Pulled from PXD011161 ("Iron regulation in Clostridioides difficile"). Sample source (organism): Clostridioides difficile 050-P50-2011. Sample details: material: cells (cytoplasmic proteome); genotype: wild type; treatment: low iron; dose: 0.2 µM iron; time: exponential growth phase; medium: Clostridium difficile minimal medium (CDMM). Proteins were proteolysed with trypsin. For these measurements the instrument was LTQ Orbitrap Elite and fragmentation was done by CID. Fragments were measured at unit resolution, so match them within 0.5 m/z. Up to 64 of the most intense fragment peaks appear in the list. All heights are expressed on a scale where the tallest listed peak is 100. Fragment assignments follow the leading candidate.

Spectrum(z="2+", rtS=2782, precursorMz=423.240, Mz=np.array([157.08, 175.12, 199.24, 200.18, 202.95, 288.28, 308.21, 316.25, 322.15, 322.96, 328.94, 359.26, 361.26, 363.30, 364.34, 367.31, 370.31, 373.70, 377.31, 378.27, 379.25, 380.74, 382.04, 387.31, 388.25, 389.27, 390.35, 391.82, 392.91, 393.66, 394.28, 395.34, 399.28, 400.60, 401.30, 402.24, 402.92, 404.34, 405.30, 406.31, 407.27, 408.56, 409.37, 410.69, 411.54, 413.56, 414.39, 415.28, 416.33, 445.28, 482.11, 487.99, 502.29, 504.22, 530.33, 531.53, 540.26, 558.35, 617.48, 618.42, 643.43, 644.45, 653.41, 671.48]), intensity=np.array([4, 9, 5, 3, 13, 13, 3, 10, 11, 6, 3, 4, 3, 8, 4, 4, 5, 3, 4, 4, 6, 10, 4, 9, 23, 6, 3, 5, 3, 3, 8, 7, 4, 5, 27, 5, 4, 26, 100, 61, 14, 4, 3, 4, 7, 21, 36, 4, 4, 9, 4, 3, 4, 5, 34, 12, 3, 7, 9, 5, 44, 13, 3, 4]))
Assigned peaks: y2+ at 288.28 | y3+ at 401.30 | y4+ at 530.33 | y5+ at 643.43 | y5++ at 322.15 | b2+ at 202.95 | b3+ at 316.25 | b4+ at 445.28 | b5+ at 558.35 | b6+ at 671.48 | y1-H2O+ at 157.08 | b5-H2O+ at 540.26 | b6-H2O+ at 653.41 | y1+ or a2+ at 175.12 | precursor-H2O++ at 414.39 | y3+ 13C at 402.24 | y4+ 13C at 531.53 | y5+ 13C at 644.45
Putative peptide: SDLEILR
Chance of being right: 99%
Competing matches: none close
Modified residues: none
Molecular formula: C36H64N10O13
Calculated monoisotopic mass: 844.4654 Da
Share of listed intensity explained: 37%
Backbone bonds with an ion: 5 of 6
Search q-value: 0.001
Order taken from the database: S1-D2